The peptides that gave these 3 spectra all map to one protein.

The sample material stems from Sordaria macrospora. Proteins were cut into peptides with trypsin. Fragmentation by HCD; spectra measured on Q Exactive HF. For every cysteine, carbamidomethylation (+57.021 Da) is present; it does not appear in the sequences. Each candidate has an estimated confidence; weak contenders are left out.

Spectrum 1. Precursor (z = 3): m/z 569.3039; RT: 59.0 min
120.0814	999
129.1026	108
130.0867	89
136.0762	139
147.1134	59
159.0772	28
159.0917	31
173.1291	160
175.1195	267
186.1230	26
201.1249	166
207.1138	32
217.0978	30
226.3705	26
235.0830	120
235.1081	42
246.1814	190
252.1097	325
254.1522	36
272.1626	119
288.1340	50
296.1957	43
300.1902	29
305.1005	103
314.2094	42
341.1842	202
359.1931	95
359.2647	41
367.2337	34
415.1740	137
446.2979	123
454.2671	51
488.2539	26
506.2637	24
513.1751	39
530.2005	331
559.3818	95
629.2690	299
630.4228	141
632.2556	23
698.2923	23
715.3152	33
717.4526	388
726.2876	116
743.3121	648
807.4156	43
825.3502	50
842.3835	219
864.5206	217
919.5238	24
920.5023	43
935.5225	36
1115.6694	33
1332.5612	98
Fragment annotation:
mz,ion
147.11,y1
246.18,y2
359.26,y3
446.30,y4
559.38,y5
630.42,y6
717.45,y7
864.52,y8
252.11,b2
415.17,b3
530.20,b4
629.27,b5
743.31,b6
842.38,b7
129.10,y1-H2O
130.09,y1-NH3
235.08,b2-NH3
513.18,b4-NH3
726.29,b6-NH3
825.35,b7-NH3
715.32,a6
159.08,internal-SA
173.13,internal-LS-CO
201.12,internal-LS
207.11,internal-FS-CO
217.10,internal-FS-H2O
235.11,internal-FS
254.15,internal-SAL-H2O
272.16,internal-SAL
296.20,internal-LSI-H2O
300.19,internal-SIV
314.21,internal-LSI
359.19,internal-SALS
120.08,imm(F)
136.08,imm(Y)
Assignment: NHYDVNVFSALSIVK (confidence 0.99)

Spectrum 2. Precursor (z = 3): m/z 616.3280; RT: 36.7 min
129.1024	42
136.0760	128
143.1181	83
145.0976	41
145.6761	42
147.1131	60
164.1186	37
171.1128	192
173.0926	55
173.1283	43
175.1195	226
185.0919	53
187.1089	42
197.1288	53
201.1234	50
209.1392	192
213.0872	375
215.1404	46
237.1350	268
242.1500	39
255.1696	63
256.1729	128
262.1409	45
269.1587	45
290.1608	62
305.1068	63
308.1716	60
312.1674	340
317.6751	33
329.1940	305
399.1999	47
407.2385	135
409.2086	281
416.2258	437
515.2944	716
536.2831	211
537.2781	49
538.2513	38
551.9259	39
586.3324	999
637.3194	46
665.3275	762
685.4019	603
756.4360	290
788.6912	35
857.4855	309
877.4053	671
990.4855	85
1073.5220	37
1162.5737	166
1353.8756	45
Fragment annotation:
mz,ion
175.12,y1
329.19,y3
416.23,y4
515.29,y5
586.33,y6
685.40,y7
756.44,y8
857.49,y9
237.14,b2
308.17,b3
407.24,b4
536.28,b5
665.33,b6
877.41,b8
990.49,b9
1162.57,b11
312.17,y3-NH3
399.20,y4-NH3
290.16,b3-H2O
1073.52,b10-H2O
209.14,a2
143.12,internal-VA-CO
145.10,internal-TA-CO
171.11,internal-VA
173.09,internal-TA
185.09,internal-SP
187.11,internal-VS
197.13,internal-IT-H2O
213.09,internal-PD
215.14,internal-IT
242.15,internal-AVA
Assignment: HVAVEEPDITAVAVSPGR (confidence 0.99)

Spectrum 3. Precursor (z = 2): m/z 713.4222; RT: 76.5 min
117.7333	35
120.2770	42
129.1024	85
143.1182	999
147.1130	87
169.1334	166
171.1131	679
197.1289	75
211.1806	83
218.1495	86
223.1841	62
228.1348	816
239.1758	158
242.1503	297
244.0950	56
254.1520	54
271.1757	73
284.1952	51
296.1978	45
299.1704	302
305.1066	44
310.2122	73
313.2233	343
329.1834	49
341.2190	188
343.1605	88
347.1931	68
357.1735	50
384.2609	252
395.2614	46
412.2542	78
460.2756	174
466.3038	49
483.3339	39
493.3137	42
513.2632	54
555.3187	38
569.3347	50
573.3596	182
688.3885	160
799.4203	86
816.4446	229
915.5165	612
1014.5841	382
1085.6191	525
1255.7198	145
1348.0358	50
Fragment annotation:
mz,ion
147.11,y1
218.15,y2
347.19,y3
460.28,y4
573.36,y5
688.39,y6
816.44,y7
915.52,y8
1014.58,y9
1085.62,y10
1255.72,y12
171.11,b2
228.13,b3
341.22,b4
412.25,b5
129.10,y1-H2O
329.18,y3-H2O
799.42,y7-NH3
493.31,b6-H2O
143.12,a2
313.22,a4
384.26,a5
242.15,internal-GLA
244.10,internal-QD
284.20,internal-IGL
343.16,internal-VQD
Assignment: GIGLAVVQDLLEAK (confidence 0.99)

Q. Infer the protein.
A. Uncharacterized protein (SMACR_05462, A0A8S8ZMA1).

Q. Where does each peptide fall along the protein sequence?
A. GIGLAVVQDLLEAK (117-130), NHYDVNVFSALSIVK (207-221), HVAVEEPDITAVAVSPGR (265-282).

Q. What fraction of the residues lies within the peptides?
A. Coverage: 47 of 356 residues, 13%.